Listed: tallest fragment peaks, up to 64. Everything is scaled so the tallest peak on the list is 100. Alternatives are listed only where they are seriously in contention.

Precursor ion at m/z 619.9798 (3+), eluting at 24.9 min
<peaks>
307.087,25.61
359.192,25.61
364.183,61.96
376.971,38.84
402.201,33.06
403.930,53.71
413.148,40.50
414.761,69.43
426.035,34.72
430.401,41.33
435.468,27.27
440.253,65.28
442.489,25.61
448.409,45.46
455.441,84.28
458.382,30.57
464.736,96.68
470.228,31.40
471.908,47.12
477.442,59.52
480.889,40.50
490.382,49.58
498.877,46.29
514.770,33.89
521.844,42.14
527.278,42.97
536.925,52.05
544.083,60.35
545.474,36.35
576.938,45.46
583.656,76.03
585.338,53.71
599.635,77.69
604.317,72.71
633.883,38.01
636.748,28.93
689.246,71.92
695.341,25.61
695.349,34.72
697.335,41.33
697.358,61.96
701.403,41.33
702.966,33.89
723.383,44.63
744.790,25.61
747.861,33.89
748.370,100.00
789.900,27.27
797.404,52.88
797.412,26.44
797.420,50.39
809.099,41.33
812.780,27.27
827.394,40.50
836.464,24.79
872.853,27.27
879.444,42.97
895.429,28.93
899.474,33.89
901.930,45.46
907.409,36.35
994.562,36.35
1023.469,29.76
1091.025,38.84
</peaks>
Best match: TYVTKELQAEIRYED - 90%
Elemental formula: C82H128N20O29
Calculated mass: 1856.9156 Da
Precursor error: +1.1 ppm
Bonds covered: 6 of 14
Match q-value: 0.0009
Protein: Protein C19orf12 homolog (Q8WUR0)
Neutral mass: 1856.918 Da
Order not shown by the fragments: T1-Y2, K5-L7, A9-E10, I11-D15
Peak assignments:
- 364.183: b3
- 695.341: y5
- 697.358: y11(2+)
- 747.861: y12(2+)
- 789.900: b13-NH3(2+)
- 797.412: y13(2+)
- 895.429: y7
- 1023.469: y8

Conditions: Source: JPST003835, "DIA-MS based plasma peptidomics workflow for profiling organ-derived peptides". The sample under study is from Mus musculus. Conditions of this sample: material: cerebellum; extract: endogenous peptide extract. The workflow contained no protease digestion step. Spectra were acquired on timsTOF HT.